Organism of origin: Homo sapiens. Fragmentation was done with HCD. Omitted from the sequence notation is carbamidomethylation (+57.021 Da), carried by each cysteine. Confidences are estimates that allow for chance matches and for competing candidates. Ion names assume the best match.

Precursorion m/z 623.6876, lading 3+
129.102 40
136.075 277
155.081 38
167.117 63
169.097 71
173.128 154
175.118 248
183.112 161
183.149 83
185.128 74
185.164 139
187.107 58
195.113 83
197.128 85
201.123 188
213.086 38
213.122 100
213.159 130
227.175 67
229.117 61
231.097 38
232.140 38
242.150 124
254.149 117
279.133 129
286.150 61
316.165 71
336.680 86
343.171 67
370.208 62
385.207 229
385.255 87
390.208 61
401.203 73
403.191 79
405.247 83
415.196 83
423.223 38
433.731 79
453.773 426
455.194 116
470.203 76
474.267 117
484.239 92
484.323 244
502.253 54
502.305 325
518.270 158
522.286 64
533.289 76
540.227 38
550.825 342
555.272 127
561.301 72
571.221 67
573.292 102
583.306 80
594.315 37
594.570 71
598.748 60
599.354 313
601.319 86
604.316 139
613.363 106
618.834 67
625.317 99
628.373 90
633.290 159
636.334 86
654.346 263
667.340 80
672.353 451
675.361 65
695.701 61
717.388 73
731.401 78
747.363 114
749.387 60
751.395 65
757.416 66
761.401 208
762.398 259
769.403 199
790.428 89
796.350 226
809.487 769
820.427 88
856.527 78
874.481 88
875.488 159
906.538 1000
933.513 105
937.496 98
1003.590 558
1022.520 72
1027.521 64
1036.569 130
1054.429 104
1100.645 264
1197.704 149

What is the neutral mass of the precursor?
Result 1868.041 Da; calc: (m/z − 1.00728) × 3.

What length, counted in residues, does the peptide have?
18 residues.

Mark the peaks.
175.118 y1 +R; 385.255 y3 +PI; 484.323 y4 +V; 613.363 y5 +E; 809.487 y7 +PV; 405.247 y7++; 906.538 y8 +P; 453.773 y8++; 1003.590 y9 +P; 502.305 y9++; 1100.645 y10 +P; 550.825 y10++; 1197.704 y11 +P; 599.354 y11++; 201.123 b2 +VT; 502.253 b5 +ATE; 601.319 b6 +V; 672.353 b7 +A; 769.403 b8 +P; 183.112 b2-H2O; 254.149 b3-H2O; 484.239 b5-H2O; 583.306 b6-H2O; 654.346 b7-H2O; 751.395 b8-H2O; 173.128 a2; 167.117 int PP-CO; 169.097 int AP; 195.113 int PP; 197.128 int PV; 213.086 int TE-H2O; 229.117 int EV; 231.097 int TE; 401.203 int ATEV; 423.223 int PPVE

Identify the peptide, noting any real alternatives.
1. VTATEVAPPPPPVEVPIR	99%